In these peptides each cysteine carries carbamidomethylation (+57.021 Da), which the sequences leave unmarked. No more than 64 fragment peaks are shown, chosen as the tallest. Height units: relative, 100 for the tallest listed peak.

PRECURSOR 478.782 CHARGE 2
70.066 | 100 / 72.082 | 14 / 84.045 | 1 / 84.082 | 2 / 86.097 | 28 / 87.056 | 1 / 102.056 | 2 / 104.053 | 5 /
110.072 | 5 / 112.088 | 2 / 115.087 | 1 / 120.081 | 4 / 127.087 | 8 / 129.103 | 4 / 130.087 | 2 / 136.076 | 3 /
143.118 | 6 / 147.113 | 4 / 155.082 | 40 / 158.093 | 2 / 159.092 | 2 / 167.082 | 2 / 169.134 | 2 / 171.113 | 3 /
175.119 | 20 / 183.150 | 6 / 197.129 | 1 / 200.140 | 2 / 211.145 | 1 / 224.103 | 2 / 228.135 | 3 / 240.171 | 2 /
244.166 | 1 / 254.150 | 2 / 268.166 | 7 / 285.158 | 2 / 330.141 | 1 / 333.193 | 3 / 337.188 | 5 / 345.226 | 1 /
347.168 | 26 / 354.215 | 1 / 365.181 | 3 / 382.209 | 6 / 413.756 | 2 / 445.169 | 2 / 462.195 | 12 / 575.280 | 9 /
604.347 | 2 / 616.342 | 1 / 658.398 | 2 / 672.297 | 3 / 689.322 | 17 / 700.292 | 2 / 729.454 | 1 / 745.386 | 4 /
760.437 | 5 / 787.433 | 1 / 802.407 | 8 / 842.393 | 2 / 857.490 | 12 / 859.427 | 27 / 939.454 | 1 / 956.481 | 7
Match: VPGVTGIWK [0.99]
Calculated mass: 955.5491 Da | Share of listed intensity explained: 39% | Bond coverage: 6 of 8 | Source protein: histidine kinase (rcsC, A0ABY3YXY5) | Residues: 846-854 | Protein's organism: Streptomyces rimosus | Residues the ladder does not order: T5-I7
Fragment annotation:
| m/z | ion |
|---|---|
| 70.066 | imm. P |
| 72.082 | imm. V |
| 84.082 | imm. K-NH3 |
| 86.097 | imm. L/I |
| 129.103 | y1-H2O+ |
| 130.087 | y1-NH3+ |
| 147.113 | y1+ |
| 159.092 | imm. W |
| 169.134 | a2+ |
| 197.129 | b2+ |
| 254.150 | b3+ |
| 333.193 | y2+ |
| 604.347 | y5+ |
| 760.437 | y7+ |
| 857.490 | y8+ |

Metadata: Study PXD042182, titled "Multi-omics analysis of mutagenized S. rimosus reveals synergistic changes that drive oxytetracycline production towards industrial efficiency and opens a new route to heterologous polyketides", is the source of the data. Sample organism: Streptomyces rimosus subsp. rimosus. Experimental condition: material: cells. Proteins were digested with trypsin. MS used: Q Exactive HF. The peak lists were processed by MaxQuant, which moves fragments of known charge to their 1+ m/z.